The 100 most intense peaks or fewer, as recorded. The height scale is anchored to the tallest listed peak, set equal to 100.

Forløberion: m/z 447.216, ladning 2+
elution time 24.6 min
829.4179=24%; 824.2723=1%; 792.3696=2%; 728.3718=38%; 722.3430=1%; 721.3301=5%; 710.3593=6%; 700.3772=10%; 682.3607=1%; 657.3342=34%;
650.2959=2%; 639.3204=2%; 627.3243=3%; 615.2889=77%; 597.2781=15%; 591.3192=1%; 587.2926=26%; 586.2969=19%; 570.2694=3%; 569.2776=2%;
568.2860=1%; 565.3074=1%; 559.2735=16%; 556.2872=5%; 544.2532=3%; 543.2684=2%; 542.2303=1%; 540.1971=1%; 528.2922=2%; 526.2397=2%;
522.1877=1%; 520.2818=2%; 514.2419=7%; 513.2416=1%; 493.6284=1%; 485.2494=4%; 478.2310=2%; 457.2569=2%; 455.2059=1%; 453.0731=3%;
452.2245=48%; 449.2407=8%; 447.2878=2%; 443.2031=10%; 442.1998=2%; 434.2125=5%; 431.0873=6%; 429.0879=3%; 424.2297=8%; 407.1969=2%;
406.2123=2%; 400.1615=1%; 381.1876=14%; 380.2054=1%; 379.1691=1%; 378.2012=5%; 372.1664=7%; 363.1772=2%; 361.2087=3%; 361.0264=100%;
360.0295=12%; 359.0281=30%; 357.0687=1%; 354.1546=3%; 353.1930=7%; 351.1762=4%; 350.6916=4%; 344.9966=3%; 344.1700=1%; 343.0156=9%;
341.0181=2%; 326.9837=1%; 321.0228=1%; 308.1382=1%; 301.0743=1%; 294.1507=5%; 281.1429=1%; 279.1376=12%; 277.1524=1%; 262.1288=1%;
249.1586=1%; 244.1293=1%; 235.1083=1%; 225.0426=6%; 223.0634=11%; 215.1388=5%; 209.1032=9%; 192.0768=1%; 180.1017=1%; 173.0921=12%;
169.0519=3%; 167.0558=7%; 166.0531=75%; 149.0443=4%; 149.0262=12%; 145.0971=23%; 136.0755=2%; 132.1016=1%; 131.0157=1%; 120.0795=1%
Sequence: TAAHAYIM(ox) - almost certain
Chemical formula: C39H60N10O12S | Explained intensity: 61% | Cleavages seen: 7 of 7 | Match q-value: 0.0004 | Source protein: E3 ubiquitin-protein ligase HUWE1 (HUWE1, Q7Z6Z7) | Residues: 897-904 | Taxon: Homo sapiens | Neutral mass: 892.417 Da | Order taken from the database: none
Assigned peaks: 136.08 [imm(Y)] | 145.10 [a2] | 166.05 [y1] | 167.06 [y1 isotope] | 173.09 [b2] | 209.10 [AH internal] | 215.14 [y2-CH4SO] | 235.11 [AY internal] | 244.13 [b3] | 249.16 [YI-CO internal] | 277.15 [YI internal] | 279.14 [y2] | 351.18 [AAHA internal] | 353.19 [a4] | 363.18 [b4-H2O] | 372.17 [HAY internal] | 378.20 [y3-CH4SO] | 381.19 [b4] | 424.23 [a5] | 434.21 [b5-H2O] | 442.20 [y3] | 443.20 [AHAY internal] | 449.24 [y4-CH4SO] | 452.22 [b5] | 485.25 [HAYI internal] | 513.24 [y4] | 586.30 [y5-CH4SO] | 587.29 [a6] | 597.28 [b6-H2O] | 615.29 [b6] | 650.30 [y5] | 657.33 [y6-CH4SO] | 700.38 [a7] | 710.36 [b7-H2O] | 721.33 [y6] | 728.37 [b7] | 792.37 [y7]

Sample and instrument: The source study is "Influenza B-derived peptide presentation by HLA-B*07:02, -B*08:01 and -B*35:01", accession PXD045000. The sample analysed here came from Homo sapiens. Experimental condition: strain: C1R.B*35:01; material: B-lymphoblastoid cells; genotype: transfected with HLA-B*35:01; treatment: uninfected; extract: HLA class I peptides immunopurified with W6/32 antibody; fraction: pool 5. Prep note: protease digestion skipped. The peptides were measured on Q Exactive.